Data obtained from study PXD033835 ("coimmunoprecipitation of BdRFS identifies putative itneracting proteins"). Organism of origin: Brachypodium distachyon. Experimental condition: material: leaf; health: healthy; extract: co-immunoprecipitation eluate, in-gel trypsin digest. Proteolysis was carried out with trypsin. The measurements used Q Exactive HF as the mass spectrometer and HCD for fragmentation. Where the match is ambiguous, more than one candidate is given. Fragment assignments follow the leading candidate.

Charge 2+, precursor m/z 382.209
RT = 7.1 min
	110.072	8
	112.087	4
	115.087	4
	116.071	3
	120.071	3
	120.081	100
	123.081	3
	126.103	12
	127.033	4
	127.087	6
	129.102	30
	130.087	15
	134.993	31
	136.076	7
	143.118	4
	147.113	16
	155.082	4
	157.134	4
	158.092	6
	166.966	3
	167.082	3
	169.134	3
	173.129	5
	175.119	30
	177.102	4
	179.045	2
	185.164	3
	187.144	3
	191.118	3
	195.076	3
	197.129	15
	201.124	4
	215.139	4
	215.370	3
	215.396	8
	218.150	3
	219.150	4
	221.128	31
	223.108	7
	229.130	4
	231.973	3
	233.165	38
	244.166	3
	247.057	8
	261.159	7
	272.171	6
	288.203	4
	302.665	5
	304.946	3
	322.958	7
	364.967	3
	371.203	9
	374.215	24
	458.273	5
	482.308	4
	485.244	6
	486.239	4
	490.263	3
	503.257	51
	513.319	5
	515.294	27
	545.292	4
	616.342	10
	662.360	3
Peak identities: [(175.119, "y1 +R"), (458.273, "y4 +PVS"), (515.294, "y5 +G"), (662.360, "y6 +F"), (158.092, "y1-NH3"), (221.128, "a2"), (112.087, "imm R-NH3"), (120.081, "imm F")]
First choice: TFGPVSR - 0.70; alternatively none of these - 0.30
Precursor neutral mass: 762.403 Da